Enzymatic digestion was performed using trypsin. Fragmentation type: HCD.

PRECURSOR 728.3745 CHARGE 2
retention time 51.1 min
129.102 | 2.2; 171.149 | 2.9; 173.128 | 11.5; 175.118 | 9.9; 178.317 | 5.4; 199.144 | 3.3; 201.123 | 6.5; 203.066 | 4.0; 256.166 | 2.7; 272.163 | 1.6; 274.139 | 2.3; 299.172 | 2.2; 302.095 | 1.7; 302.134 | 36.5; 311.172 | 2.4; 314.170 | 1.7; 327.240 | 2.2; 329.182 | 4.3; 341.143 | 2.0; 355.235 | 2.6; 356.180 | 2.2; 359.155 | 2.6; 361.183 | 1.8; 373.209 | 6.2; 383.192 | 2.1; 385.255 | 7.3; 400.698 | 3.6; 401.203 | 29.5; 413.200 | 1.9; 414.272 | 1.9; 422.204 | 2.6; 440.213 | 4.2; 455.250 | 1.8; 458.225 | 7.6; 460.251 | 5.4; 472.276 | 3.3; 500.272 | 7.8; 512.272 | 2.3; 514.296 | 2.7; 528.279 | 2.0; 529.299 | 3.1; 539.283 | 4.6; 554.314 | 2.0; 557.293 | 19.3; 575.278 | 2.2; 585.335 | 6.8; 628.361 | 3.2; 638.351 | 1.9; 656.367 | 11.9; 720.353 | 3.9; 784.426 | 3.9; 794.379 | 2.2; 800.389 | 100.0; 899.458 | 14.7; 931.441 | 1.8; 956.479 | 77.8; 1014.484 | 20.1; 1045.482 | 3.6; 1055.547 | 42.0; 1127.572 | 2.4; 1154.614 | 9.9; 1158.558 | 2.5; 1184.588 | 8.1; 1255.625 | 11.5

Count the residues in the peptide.
Peptide length = 14 residues.

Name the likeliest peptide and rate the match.
SIAGIDDQAAEPIR
Confidence: firm

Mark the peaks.
173.128 -> a2+ | 175.118 -> y1+ | 201.123 -> b2+ | 272.163 -> b3+ | 311.172 -> b4-H2O+ | 329.182 -> b4+ | 355.235 -> internal-IAGI | 385.255 -> y3+ | 514.296 -> y4+ | 529.299 -> a6+ | 539.283 -> b6-H2O+ | 557.293 -> b6+ | 585.335 -> y5+ | 656.367 -> y6+ | 784.426 -> y7+ | 899.458 -> y8+ | 1014.484 -> y9+ | 1127.572 -> y10+ | 1184.588 -> y11+ | 1255.625 -> y12+
Likely also present: SDVVVGVPQDVADR (2+, m/z 728.38): 203.066 -> b2+ | 302.134 -> b3+ | 361.183 -> y3+ | 401.203 -> b4+ | 460.251 -> y4+ | 500.272 -> b5+ | 575.278 -> y5+ | 800.389 -> y7+ | 956.479 -> y9+ | 1055.547 -> y10+ | 1154.614 -> y11+